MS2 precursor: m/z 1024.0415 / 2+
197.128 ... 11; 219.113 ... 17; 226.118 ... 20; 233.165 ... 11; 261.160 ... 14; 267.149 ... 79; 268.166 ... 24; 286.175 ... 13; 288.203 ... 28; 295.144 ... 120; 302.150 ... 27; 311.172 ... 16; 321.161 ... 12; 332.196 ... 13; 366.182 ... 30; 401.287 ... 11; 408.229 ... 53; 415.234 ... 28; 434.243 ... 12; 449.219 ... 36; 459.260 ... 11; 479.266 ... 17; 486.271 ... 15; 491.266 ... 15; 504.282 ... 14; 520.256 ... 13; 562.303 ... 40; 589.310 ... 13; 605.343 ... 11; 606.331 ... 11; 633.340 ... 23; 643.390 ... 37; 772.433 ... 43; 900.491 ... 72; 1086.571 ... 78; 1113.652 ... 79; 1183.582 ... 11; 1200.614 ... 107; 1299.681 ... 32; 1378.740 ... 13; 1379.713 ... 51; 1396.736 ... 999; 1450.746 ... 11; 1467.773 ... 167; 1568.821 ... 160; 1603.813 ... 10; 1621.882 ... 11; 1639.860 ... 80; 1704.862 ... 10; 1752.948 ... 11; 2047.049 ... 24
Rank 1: FFLATAPVNWQENQIIR [99%]
Modifications: none
Theoretical neutral mass: 2046.0687 Da
Precursor error: -0.1 ppm
Backbone bonds with an ion: 13 of 16
From protein: Protein STE12 (STE12, P13574)
Position in protein: 45-61
Taxon: Saccharomyces cerevisiae
Residues whose order the peaks leave open: N13-Q14, I16-R17
Peak annotations:
288.203	y2+
401.287	y3+
643.390	y5+
772.433	y6+
900.491	y7+
1086.571	y8+
1200.614	y9+
1299.681	y10+
1396.736	y11+
1467.773	y12+
1568.821	y13+
1639.860	y14+
1752.948	y15+
295.144	b2+
408.229	b3+
479.266	b4+
1183.582	y9-NH3+
1379.713	y11-NH3+
1450.746	y12-NH3+
562.303	b5-H2O+
633.340	b6-H2O+
267.149	a2+
197.128	int. PV
233.165	int. FL-CO
261.160	int. FL
268.166	int. APV
286.175	int. LAT
311.172	int. PVN
332.196	int. FLA

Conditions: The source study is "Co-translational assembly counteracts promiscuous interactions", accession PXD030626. The sample was obtained from Saccharomyces cerevisiae. Experimental condition: material: affinity pull-down eluate. The digest was prepared with trypsin. Measured on Orbitrap Fusion Lumos. These are deconvoluted peaks, so an ion of higher charge, the precursor included, can appear at its 1+ m/z.